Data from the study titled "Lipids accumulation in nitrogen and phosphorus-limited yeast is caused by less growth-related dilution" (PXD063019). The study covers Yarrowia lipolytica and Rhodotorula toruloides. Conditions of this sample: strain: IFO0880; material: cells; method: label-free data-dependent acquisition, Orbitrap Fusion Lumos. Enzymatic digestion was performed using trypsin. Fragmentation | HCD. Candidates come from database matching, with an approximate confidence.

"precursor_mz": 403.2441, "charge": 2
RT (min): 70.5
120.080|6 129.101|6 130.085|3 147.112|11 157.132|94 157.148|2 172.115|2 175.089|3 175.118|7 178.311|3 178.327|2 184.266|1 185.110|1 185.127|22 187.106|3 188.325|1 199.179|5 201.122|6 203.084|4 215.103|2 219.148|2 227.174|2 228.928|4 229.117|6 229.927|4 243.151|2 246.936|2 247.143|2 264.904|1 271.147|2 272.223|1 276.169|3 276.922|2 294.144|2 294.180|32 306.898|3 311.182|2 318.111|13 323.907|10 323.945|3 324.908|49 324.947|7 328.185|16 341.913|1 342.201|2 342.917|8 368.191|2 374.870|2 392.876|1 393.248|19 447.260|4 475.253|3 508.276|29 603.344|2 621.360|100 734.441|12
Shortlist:
- ALLDVFK, probability 99%
Mods: none; Mass error: -1.1 ppm
Interpreted peaks:
120.080|6[imm F] 129.101|6[y1-H2O] 130.085|3[y1-NH3] 147.112|11[y1] 157.132|94[a2] 157.148|2[none] 172.115|2[none] 175.089|3[none] 175.118|7[none] 178.311|3[none] 178.327|2[none] 184.266|1[none] 185.110|1[none] 185.127|22[b2] 187.106|3[int(DV-CO)] 188.325|1[none] 199.179|5[int(LL-CO)] 201.122|6[int(LD-CO)] 203.084|4[none] 215.103|2[int(DV)] 219.148|2[int(VF-CO)] 227.174|2[int(LL)] 228.928|4[none] 229.117|6[int(LD)] 229.927|4[none] 243.151|2[none] 246.936|2[none] 247.143|2[int(VF)] 264.904|1[none] 271.147|2[none] 272.223|1[none] 276.169|3[y2-H2O] 276.922|2[none] 294.144|2[none] 294.180|32[y2] 306.898|3[none] 311.182|2[y5^2] 318.111|13[none] 323.907|10[none] 323.945|3[none] 324.908|49[none] 324.947|7[none] 328.185|16[int(LDV)] 341.913|1[none] 342.201|2[int(LLD)] 342.917|8[none] 368.191|2[none] 374.870|2[none] 392.876|1[none] 393.248|19[y3] 447.260|4[none] 475.253|3[int(LDVF)] 508.276|29[y4] 603.344|2[y5-H2O] 621.360|100[y5] 734.441|12[y6]